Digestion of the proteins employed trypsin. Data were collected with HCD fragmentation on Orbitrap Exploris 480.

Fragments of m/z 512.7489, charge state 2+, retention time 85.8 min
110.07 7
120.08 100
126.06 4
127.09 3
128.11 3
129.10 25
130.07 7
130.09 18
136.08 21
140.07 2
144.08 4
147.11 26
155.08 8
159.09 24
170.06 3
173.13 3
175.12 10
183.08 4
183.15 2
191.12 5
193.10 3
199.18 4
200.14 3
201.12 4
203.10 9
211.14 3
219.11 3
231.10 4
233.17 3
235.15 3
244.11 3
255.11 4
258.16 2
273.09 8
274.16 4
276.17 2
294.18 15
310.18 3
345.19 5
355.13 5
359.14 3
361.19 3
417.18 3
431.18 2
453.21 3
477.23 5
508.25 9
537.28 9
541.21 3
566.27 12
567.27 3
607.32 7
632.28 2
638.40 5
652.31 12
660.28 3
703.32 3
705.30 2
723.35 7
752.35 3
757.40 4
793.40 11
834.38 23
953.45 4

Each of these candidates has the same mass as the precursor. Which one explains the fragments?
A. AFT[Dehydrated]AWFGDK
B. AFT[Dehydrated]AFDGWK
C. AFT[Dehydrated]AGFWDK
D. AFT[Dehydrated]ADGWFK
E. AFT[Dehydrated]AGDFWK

Answer: D, AFT[Dehydrated]ADGWFK. Ion types: b and y; matched: 6 for A, 6 for B, 6 for C, 8 for D and 6 for E.

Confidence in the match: 90%
Explained peaks:
120.08,immonium F
147.11,y1
129.10,y1-H2O
159.09,immonium W
130.09,y1-NH3
294.18,y2
652.31,y5
537.28,y4
155.08,T[Dehydrated]A internal
723.35,y6
477.23,y8²⁺
191.12,a2
274.16,a3
953.45,y8
127.09,T[Dehydrated]A-CO internal
417.18,FT[Dehydrated]AD internal
244.11,GW internal
219.11,b2
359.14,DGW internal
276.17,y2-H2O